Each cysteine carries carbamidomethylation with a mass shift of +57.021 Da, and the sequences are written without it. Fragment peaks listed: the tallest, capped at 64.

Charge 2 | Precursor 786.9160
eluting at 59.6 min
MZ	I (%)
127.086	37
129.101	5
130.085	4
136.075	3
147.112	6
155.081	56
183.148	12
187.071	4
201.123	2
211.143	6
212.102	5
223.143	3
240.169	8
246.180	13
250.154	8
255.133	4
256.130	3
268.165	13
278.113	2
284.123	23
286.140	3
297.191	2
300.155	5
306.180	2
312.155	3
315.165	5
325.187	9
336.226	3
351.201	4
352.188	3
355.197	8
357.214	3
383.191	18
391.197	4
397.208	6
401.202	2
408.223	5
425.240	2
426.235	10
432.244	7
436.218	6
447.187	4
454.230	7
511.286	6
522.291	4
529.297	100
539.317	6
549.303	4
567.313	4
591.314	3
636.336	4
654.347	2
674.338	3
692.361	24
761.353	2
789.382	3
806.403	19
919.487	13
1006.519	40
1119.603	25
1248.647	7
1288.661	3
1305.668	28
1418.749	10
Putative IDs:
* GPLGELSLNYPGEVK | very high
Monoisotopic mass: 1571.8195 Da; Error: -1.3 ppm; Explained intensity: 90%; Bond coverage: 12 of 14; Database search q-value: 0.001; Residues the ladder does not order: G1-P2, G12-E13
Peak identities: 529.297 y(5), 155.081 b(2), 1006.519 y(9), 127.086 a(2), 1305.668 y(12), 1119.603 y(10), 692.361 y(6), 284.123 internal PGE, 806.403 y(7), 383.191 internal PGEV, 246.180 y(2), 268.165 b(3), 919.487 y(8), 183.148 internal PL-CO, 1418.749 y(13), 426.235 a(5), 325.187 b(4), 250.154 b(3)-H2O, 240.169 a(3), 1248.647 y(11), 454.230 b(5), 432.244 y(4), 511.286 y(5)-H2O, 539.317 a(6), 397.208 internal PLGE, 211.143 internal PL, 147.112 y(1), 436.218 b(5)-H2O, 315.165 internal SLN, 300.155 internal LGE, 129.101 y(1)-H2O, 567.313 b(6), 391.197 internal LNY, 187.071 internal GE, 130.085 y(1)-NH3, 549.303 b(6)-H2O, 447.187 internal YPGE, 636.336 b(7)-H2O, 789.382 y(7)-NH3, 357.214 y(3)-H2O, 136.075 immonium Y, 286.140 internal GEV, 278.113 internal NY, 297.191 a(4), 201.123 internal LS, 654.347 b(7)

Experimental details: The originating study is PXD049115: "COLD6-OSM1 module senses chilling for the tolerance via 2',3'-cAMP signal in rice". Sample: Oryza sativa. Conditions of this sample: material: seedling; genotype: COLD6ind-GFP transgenic; treatment: chilling 4 °C; time: 1 h chilling, three-leaf stage; extract: anti-GFP co-immunoprecipitation. Digestion of the proteins employed trypsin. These are HCD spectra acquired on Orbitrap Fusion Lumos.